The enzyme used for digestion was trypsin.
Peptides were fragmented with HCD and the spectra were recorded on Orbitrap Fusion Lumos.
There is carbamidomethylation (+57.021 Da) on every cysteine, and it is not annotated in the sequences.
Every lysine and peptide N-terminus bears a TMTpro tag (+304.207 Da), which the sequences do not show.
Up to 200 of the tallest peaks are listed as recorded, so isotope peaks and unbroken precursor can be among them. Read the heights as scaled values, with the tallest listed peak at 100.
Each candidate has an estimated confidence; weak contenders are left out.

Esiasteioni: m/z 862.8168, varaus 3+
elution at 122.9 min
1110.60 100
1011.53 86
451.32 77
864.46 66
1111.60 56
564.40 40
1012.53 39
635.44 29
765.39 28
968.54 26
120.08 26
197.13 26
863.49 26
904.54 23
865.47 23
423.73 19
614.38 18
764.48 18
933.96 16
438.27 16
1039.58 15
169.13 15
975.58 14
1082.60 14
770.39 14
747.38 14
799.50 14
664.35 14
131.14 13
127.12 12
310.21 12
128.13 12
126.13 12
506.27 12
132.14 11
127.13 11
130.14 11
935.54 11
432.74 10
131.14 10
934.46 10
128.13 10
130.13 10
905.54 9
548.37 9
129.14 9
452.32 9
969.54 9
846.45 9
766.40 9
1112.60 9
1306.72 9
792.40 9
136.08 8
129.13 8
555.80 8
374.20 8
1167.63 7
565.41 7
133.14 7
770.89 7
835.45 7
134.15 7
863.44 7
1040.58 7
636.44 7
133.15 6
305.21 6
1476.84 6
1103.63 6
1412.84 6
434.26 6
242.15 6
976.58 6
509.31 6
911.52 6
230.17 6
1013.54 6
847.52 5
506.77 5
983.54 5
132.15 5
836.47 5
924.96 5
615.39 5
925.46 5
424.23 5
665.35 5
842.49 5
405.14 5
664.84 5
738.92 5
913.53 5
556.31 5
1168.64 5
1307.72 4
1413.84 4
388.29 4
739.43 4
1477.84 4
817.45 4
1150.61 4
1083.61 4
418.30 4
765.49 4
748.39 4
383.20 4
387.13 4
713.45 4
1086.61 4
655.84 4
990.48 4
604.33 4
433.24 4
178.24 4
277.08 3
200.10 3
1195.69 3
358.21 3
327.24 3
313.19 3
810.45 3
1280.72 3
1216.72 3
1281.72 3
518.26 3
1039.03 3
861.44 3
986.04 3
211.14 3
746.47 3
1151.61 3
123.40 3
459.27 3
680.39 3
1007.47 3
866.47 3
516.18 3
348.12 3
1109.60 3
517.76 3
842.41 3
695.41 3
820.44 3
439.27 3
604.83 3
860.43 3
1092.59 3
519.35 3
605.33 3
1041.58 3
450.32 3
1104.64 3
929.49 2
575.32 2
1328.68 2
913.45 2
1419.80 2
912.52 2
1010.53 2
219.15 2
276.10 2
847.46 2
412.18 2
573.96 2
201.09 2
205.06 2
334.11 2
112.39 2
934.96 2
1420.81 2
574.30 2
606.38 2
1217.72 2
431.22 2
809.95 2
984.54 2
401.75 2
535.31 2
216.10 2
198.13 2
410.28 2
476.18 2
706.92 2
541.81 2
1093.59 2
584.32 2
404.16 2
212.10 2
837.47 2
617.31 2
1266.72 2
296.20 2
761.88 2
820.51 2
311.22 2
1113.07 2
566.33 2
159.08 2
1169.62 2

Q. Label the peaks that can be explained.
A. y1+ at 451.32, y2+ at 564.40, y3+ at 635.44, y4+ at 764.48, y5+ at 911.52, y6+ at 968.54, y7+ at 1039.58, y8+ at 1167.63, y8++ at 584.32, y9+ at 1280.72, y11+ at 1476.84, y11++ at 738.92, b1+ at 434.26, b2+ at 535.31, b3+ at 664.35, b4+ at 765.39, b5+ at 864.46, b6+ at 1011.53, b7+ at 1110.60, b9+ at 1306.72, b10+ at 1419.80, y4-H2O+ at 746.47, y5-CH4SO+ at 847.52, y6-CH4SO+ at 904.54, y7-CH4SO+ at 975.58, y8-CH4SO+ at 1103.63, y8-NH3+ at 1150.61, y8-H2O++ at 575.32, y9-CH4SO+ at 1216.72, y11-CH4SO+ at 1412.84, y11-CH4SO++ at 706.92, b4-H2O+ at 747.38, b5-H2O+ at 846.45, b7-H2O+ at 1092.59, a5+ at 836.47, a6+ at 983.54, a7+ at 1082.60, internal-VP-CO at 169.13, internal-VP at 197.13, internal-QA at 200.10, internal-EA at 201.09, internal-GM[+15.9949] at 205.06, internal-IQ at 242.15, internal-AGM[+15.9949] at 276.10, internal-M[+15.9949]E at 277.08, internal-VPV at 296.20, internal-PVI at 310.21, internal-IQA at 313.19, internal-GM[+15.9949]E at 334.11, internal-M[+15.9949]EA at 348.12, internal-QAGM[+15.9949] at 404.16, internal-AGM[+15.9949]E at 405.14, internal-PVIQ at 438.27, internal-PVIQA at 509.31, internal-PVIQAG at 566.33, F immonium at 120.08, tag ion at 305.21, tag reporter at 126.13, tag reporter at 127.12, tag reporter at 127.13, tag reporter at 128.13, tag reporter at 128.13, tag reporter at 129.13, tag reporter at 129.14, tag reporter at 130.13, tag reporter at 130.14, tag reporter at 131.14, tag reporter at 131.14, tag reporter at 132.14, tag reporter at 132.15, tag reporter at 133.14, tag reporter at 133.15, tag reporter at 134.15, internal-VP 13C at 198.13, internal-PVI 13C at 311.22, internal-PVIQ 13C at 439.27, y1+ 13C at 452.32, y2+ 13C at 565.41, y3+ 13C at 636.44, b3+ 13C at 665.35, y11++ 13C at 739.43, b4-H2O+ 13C at 748.39, y4+ 13C at 765.49, b4+ 13C at 766.40, a5+ 13C at 837.47, b5-H2O+ 13C at 847.46, b5+ 13C at 865.47, b5+ 13C2 at 866.47, y6-CH4SO+ 13C at 905.54, y5+ 13C at 912.52, y6+ 13C at 969.54, y7-CH4SO+ 13C at 976.58, a6+ 13C at 984.54, b6+ 13C at 1012.53, b6+ 13C2 at 1013.54, y7+ 13C at 1040.58, y7+ 13C2 at 1041.58, a7+ 13C at 1083.61, b7-H2O+ 13C at 1093.59, y8-CH4SO+ 13C at 1104.64, b7+ 13C at 1111.60, b7+ 13C2 at 1112.60, y8-NH3+ 13C at 1151.61, y8+ 13C at 1168.64, y9-CH4SO+ 13C at 1217.72, y9+ 13C at 1281.72, b9+ 13C at 1307.72, y11-CH4SO+ 13C at 1413.84, b10+ 13C at 1420.81, y11+ 13C at 1477.84

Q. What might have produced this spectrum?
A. ETETVFVPVIQAGM[+15.9949]EALK
Assignment confidence: 99%

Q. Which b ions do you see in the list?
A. b1, b2, b3, b4, b5, b6, b7, b9 and b10.

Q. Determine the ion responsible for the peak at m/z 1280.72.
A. mz=1280.72; ion=y9+; description=the last 9 residues (IQAGMEALK), charge 1+